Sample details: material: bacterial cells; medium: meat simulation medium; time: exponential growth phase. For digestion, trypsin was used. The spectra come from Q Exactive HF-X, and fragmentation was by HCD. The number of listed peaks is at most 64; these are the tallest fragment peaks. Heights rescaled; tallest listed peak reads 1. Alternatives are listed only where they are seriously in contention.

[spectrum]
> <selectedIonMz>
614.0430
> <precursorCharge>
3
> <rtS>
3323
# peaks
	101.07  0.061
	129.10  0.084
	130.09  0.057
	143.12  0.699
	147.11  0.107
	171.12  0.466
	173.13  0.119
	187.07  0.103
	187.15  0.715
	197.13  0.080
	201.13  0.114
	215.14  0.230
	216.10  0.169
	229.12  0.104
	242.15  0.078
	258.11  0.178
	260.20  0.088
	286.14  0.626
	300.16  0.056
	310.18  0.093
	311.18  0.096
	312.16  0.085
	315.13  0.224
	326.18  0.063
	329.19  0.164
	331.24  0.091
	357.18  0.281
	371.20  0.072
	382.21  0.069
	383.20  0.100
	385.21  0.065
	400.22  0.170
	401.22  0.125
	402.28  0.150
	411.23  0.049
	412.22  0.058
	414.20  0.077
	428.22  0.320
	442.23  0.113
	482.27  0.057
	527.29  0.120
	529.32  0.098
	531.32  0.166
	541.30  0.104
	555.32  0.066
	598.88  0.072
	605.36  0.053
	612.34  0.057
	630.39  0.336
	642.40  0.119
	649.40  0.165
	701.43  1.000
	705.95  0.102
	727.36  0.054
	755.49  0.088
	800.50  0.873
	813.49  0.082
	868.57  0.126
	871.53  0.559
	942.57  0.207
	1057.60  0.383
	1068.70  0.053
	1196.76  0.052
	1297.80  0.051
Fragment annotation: [(401.22, "y3+"), (529.32, "y4+"), (642.40, "y5+"), (755.49, "y6+"), (868.57, "y7+"), (1068.70, "y9+"), (1196.76, "y11+"), (598.88, "y11++"), (1297.80, "y12+"), (649.40, "y12++"), (705.95, "y13++"), (813.49, "y15++"), (215.14, "b2+"), (197.13, "b2-H2O+"), (187.15, "a2+"), (101.07, "imm Q")]
Peptide candidates: {"TLSQLTGATVLILKPER": "99%"}
Mods: none | Error: +13.1 ppm | Measured neutral mass: 1839.107 Da | Stretches of unproven order: T1-L2, S3-Q4, G7-A8, T9-V10, P15-R17
Likely also present: GLDAAVAVEAALK, 2+, precursor 614.36. Ions: y1+ 147.11, b2+ 171.12, y2+ 260.20, b3+ 286.14, y3+ 331.24, b4+ 357.18, y4+ 402.28, b5+ 428.22, b6+ 527.29, y5+ 531.32, y6+ 630.39, y7+ 701.43, y8+ 800.50, y9+ 871.53, y10+ 942.57, y11+ 1057.60